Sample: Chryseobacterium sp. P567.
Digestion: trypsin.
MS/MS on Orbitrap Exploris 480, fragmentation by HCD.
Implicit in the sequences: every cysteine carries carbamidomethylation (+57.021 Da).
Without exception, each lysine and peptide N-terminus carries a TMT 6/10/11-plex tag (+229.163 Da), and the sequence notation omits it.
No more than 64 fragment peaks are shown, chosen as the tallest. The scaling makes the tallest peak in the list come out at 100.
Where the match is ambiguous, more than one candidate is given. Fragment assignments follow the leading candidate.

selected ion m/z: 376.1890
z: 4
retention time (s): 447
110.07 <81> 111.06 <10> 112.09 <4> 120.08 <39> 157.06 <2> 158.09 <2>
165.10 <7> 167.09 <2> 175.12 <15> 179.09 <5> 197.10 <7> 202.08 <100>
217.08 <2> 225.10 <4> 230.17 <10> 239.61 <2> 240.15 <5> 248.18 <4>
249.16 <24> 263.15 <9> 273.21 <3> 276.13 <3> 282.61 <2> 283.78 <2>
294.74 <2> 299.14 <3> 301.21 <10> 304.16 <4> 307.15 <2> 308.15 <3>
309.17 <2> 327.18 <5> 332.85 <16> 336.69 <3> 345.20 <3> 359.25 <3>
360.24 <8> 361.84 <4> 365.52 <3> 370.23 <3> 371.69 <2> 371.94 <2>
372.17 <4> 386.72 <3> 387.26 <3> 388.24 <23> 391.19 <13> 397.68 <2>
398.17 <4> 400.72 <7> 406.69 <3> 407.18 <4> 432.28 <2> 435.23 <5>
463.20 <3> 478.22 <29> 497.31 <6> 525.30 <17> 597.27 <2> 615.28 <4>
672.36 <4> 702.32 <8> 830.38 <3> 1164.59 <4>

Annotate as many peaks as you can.
175.12 y1 +R | 304.16 y2 +E | 391.19 y3 +S | 478.22 y4 +S | 239.61 y4++ | 615.28 y5 +H | 308.15 y5++ | 702.32 y6 +S | 830.38 y7 +Q | 372.17 y9+++ +HF | 301.21 b1 +A | 388.24 b2 +S | 525.30 b3 +H | 263.15 b3++ | 672.36 b4 +F | 336.69 b4++ | 400.72 b5++ +Q | 158.09 y1-NH3 | 597.27 y5-H2O | 299.14 y5-H2O++ | 406.69 y7-H2O++ | 407.18 y7-NH3++ | 370.23 b2-H2O | 435.23 b6-H2O++ | 273.21 a1 | 360.24 a2 | 497.31 a3 | 371.69 prec-H2O++++ | 371.94 prec-NH3++++ | 197.10 internal SH-CO | 217.08 internal SE | 225.10 internal SH | 276.13 internal FQ | 110.07 immonium H | 112.09 immonium R-NH3 | 120.08 immonium F | 230.17 intact tag

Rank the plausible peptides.
ASHFQSHSSER (99%)

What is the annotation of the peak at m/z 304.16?
Identity of m/z 304.16: y2 - the last 2 residues (ER), charge 1+.

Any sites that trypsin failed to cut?
Zero missed sites.